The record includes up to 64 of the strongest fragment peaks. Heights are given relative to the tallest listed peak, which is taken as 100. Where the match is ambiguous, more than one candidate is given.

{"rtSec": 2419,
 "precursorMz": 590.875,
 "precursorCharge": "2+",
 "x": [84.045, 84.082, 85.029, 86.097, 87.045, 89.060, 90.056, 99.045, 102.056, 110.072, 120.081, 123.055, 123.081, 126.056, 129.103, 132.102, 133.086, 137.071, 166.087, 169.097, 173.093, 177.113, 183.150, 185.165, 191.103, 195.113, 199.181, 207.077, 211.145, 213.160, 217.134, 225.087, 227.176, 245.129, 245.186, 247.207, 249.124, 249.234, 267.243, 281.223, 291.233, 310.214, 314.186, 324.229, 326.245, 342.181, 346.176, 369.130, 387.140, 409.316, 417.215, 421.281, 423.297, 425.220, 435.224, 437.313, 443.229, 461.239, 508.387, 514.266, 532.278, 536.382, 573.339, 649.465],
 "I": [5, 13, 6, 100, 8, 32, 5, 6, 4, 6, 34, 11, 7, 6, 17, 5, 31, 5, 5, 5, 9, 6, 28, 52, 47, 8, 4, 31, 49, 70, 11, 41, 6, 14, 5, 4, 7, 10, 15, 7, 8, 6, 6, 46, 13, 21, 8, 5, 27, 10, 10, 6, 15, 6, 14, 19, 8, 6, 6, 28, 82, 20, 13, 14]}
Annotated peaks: 90.056 (y1 +A), 191.103 (y2 +T), 435.224 (y4 +PF), 532.278 (y5 +P), 213.160 (b2 +IV), 326.245 (b3 +L), 423.297 (b4 +P), 536.382 (b5 +L), 649.465 (b6 +L), 173.093 (y2-H2O), 417.215 (y4-H2O), 514.266 (y5-H2O), 185.165 (a2), 508.387 (a5), 183.150 (int LP-CO), 195.113 (int PP), 199.181 (int LL-CO), 211.145 (int LP), 217.134 (int PF-CO), 227.176 (int LL), 245.129 (int PF), 249.124 (int FT), 310.214 (int VLP), 324.229 (int LPL), 342.181 (int PPF), 346.176 (int PFT), 421.281 (int PLLP), 437.313 (int LPLL), 443.229 (int PPFT), 86.097 (immonium L/I), 120.081 (immonium F)
First choice: IVLPLLPPFTA, secure
Chemical formula: C60H97N11O13
Calculated mass: 1179.7267 Da
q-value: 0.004
Precursor neutral mass: 1179.735 Da
Peptide ends: one end was not made by the enzyme

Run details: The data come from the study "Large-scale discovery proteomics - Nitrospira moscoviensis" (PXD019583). This sample is of Nitrospira moscoviensis origin. The sample: strain: M-1; genome: NZ_CP011801.1; material: cells; medium: NOB mineral salts medium with nitrite; setting: membrane bioreactor, steady state; extract: membrane protein fraction (DDM solubilised). Digestion enzyme: chymotrypsin. Run on Q Exactive.